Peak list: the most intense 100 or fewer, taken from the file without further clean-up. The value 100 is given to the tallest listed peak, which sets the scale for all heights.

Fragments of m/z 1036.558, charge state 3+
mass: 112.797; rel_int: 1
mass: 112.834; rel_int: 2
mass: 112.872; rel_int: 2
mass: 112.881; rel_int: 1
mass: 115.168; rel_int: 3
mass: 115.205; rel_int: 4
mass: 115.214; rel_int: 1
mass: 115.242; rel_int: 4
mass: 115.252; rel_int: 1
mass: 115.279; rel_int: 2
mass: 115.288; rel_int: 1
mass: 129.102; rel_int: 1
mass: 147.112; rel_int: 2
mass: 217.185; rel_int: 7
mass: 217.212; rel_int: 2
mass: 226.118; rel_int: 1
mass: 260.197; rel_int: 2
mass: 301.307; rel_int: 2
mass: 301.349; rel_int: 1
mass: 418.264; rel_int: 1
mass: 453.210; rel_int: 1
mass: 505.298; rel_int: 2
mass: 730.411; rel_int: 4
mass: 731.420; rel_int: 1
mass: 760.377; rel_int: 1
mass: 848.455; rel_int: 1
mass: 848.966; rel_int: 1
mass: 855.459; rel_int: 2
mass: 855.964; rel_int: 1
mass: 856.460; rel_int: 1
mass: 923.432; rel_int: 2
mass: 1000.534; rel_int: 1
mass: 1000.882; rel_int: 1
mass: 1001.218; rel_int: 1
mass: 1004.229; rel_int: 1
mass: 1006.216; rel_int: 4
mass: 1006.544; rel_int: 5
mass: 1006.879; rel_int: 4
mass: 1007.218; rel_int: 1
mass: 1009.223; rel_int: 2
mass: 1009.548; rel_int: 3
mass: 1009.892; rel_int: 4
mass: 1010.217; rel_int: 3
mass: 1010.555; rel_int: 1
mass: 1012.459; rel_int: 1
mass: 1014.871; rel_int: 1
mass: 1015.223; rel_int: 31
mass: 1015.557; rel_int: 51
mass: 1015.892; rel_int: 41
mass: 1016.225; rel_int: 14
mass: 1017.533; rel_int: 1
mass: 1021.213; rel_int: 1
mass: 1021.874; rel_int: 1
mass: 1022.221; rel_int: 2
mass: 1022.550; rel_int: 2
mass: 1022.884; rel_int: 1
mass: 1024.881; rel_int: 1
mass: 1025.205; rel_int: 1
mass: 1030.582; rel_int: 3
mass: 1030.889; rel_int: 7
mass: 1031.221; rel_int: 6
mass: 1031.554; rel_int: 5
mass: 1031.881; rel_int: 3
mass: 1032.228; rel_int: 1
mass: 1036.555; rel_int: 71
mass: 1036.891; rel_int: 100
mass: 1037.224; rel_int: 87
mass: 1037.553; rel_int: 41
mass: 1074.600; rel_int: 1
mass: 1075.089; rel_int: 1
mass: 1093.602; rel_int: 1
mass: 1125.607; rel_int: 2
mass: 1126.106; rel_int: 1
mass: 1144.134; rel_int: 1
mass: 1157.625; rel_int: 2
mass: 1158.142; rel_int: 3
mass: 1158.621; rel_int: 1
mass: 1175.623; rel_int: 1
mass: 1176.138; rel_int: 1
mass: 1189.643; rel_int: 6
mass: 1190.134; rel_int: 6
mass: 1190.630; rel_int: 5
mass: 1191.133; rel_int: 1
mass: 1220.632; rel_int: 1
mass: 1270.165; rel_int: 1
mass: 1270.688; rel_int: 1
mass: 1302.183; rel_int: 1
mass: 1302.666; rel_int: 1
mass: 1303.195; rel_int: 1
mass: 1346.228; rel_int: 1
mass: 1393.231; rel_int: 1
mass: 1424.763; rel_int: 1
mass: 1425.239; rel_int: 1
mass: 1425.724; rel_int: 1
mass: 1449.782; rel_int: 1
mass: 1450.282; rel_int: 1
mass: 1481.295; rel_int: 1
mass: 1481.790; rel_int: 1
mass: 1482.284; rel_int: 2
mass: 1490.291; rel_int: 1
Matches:
#1 M[Oxidation]NQLLSRTPALSPQRPLTTQQPQSGTLK (confidence 0.90)
Modified residues: oxidation on M1; Calculated mass: 3106.6557 Da; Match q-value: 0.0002; Protein: Synapsin-2 (Syn2, Q64332); Organism: Mus musculus; Neutral mass: 3106.652 Da
Marked peaks: 1036.891 (precursor³⁺ 13C), 1037.224 (precursor³⁺ 13C2), 1036.555 (precursor³⁺), 1015.557 (precursor-CH4SO³⁺ 13C), 1037.553 (precursor³⁺ 13C3), 1015.892 (precursor-CH4SO³⁺ 13C2), 1015.223 (precursor-CH4SO³⁺), 1016.225 (precursor-CH4SO³⁺ 13C3), 1030.889 (precursor-NH3³⁺), 1189.643 (b21²⁺), 1031.221 (precursor-NH3³⁺ 13C), 1031.554 (precursor-NH3³⁺ 13C2), 730.411 (y7), 1031.881 (precursor-NH3³⁺ 13C3), 147.112 (y1), 855.459 (b15²⁺), 1125.607 (b20²⁺), 1482.284 (b27²⁺ 13C2), 505.298 (y5), 260.197 (y2), 129.102 (y1-H2O), 418.264 (y4), 1425.724 (b13), 1481.790 (b27²⁺ 13C), 1126.106 (b20²⁺ 13C), 1074.600 (y20²⁺), 731.420 (y7 13C), 1302.183 (b23²⁺), 1017.533 (y19-NH3²⁺), 856.460 (b15²⁺ 13C2), 1481.295 (b27²⁺), 1424.763 (b26²⁺), 855.964 (b15²⁺ 13C)

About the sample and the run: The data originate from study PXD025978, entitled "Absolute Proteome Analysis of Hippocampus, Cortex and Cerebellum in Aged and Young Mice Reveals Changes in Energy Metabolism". The origin of the sample is Mus musculus. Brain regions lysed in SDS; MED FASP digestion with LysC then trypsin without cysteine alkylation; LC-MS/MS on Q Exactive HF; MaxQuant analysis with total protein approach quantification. Experimental condition: strain: C57BL/10J; extract: SDS lysate, MED FASP LysC and trypsin digest. Digestion of the proteins employed trypsin. Instrument used: Q Exactive HF. Fragmentation used: HCD.